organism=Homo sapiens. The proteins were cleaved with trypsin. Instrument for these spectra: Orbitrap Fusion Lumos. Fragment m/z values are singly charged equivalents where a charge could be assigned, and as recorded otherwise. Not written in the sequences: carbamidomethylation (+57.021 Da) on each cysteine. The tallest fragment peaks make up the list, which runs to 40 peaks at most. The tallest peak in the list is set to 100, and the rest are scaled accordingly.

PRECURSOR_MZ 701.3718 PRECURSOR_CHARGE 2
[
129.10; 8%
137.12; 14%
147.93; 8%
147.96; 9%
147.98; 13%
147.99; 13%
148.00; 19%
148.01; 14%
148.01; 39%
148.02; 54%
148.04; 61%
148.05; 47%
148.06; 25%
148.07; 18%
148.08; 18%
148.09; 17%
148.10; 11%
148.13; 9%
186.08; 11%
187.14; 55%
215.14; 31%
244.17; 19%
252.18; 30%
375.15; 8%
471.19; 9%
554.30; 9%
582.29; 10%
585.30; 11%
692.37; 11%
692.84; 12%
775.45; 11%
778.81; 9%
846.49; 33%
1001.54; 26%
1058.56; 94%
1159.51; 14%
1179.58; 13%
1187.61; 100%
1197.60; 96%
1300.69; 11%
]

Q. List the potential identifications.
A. TLEGPENCLK(+8.01)PK(+8.01)
Chance of being right: 99%

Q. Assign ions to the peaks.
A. 137.12 y1-H2O, 187.14 a2, 215.14 b2, 252.18 y2, 585.30 y10-H2O²⁺, 692.37 parent-H2O²⁺, 775.45 y6, 1001.54 y8, 1058.56 y9, 1187.61 y10, 1300.69 y11

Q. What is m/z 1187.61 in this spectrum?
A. The peak at m/z 1187.61 belongs to y10, i.e. the last 10 residues (EGPENCLKPK), charge 1+.

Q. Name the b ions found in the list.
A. b2.